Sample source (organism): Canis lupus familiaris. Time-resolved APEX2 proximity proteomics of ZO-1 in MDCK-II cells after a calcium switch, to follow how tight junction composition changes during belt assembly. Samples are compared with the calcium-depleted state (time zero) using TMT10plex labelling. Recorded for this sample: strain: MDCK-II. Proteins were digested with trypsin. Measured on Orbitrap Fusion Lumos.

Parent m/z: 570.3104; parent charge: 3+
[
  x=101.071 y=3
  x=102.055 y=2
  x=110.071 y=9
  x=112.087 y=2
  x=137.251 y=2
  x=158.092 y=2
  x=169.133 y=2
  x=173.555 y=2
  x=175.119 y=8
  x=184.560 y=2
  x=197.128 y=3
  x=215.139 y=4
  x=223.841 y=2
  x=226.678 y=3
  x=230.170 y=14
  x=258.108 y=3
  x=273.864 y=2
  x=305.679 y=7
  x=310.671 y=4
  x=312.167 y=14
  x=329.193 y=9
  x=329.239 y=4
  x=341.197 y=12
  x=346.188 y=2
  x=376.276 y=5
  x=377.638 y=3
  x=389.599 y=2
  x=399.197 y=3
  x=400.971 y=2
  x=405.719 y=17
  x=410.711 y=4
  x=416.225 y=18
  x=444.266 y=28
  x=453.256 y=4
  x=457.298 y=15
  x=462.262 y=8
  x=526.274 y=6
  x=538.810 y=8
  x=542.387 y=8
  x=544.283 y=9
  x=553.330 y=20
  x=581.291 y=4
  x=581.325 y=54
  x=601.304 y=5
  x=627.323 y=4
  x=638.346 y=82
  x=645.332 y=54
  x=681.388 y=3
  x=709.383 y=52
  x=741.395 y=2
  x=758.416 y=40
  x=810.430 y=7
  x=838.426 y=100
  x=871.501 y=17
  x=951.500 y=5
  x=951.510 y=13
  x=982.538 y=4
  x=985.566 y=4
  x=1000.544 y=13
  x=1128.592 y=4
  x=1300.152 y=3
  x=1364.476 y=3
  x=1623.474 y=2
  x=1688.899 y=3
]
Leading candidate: [+229.1629]-VDHGAEIITQSPGR
Estimated confidence: 99%
PTMs: a TMT 6/10/11-plex tag on the N-terminus; Chemical formula: C70[13C]4H122N21[15N]O24; Theoretical neutral mass: 1707.9107 Da; Error: -0.8 ppm; Explained intensity: 82%; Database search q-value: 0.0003; Protein: Microtubule-associated protein (MAP2, A0A8P0P833); Species: Canis lupus; Observed mass: 1707.909 Da; Order not fixed by the main ion series: P12-G13
Assigned peaks: 101.071 (imm(Q)) | 102.055 (imm(E)) | 110.071 (imm(H)) | 112.087 (imm(R-NH3)) | 158.092 (y1-NH3) | 175.119 (y1) | 197.128 (int. IT-H2O) | 215.139 (int. IT) | 230.170 (whole tag) | 258.108 (int. GAE) | 310.671 (b4-H2O²⁺) | 312.167 (y3-NH3) | 329.193 (y3) | 329.239 (b1) | 346.188 (b5-H2O²⁺) | 399.197 (y4-NH3) | 410.711 (b6-H2O²⁺) | 416.225 (y4) | 444.266 (b2) | 526.274 (y5-H2O) | 544.283 (y5) | 553.330 (a3) | 581.325 (b3) | 627.323 (y6-H2O) | 638.346 (b4) | 645.332 (y6) | 681.388 (a5) | 709.383 (b5) | 741.395 (y7-NH3) | 758.416 (y7) | 810.430 (a6) | 838.426 (b6) | 871.501 (y8) | 951.510 (b7) | 982.538 (y9-H2O) | 1000.544 (y9) | 1128.592 (y11)